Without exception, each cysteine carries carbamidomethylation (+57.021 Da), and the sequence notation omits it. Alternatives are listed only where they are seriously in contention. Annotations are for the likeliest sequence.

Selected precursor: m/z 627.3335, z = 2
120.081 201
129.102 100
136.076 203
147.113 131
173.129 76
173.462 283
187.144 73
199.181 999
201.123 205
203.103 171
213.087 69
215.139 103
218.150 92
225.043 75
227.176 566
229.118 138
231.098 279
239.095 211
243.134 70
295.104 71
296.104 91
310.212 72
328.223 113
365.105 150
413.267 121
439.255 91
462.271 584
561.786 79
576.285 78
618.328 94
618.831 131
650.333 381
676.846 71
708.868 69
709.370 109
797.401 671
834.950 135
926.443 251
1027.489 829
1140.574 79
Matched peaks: a2 199.181, y9 1027.489, y7 797.401, y4 462.271, b2 227.176, y6 650.333, internal TE 231.098, y8 926.443, y2-17 201.123, imm. F 120.081, internal TE-28 203.103, y1 147.113, precursor-18^2+ isotope 618.831, b3 328.223, internal LT 215.139, y1-18 129.102, precursor-18^2+ 618.328, y2 218.150, b4-18 439.255, y10 1140.574, y10-18^2+ 561.786, y5-17 576.285, internal LT-28 187.144, b3-18 310.212, internal TE-18 213.087
Proposed peptide: LLTEFGMPFAK
Confidence: 99%
Modifications: none
Error: -0.1 ppm
Specificity: one end was not made by the enzyme
Stretches of unproven order: G6-M7, P8-F9

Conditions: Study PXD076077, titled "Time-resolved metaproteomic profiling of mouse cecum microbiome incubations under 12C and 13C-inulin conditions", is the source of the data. Protein cleavage by trypsin. Data were collected with HCD fragmentation on Orbitrap Fusion.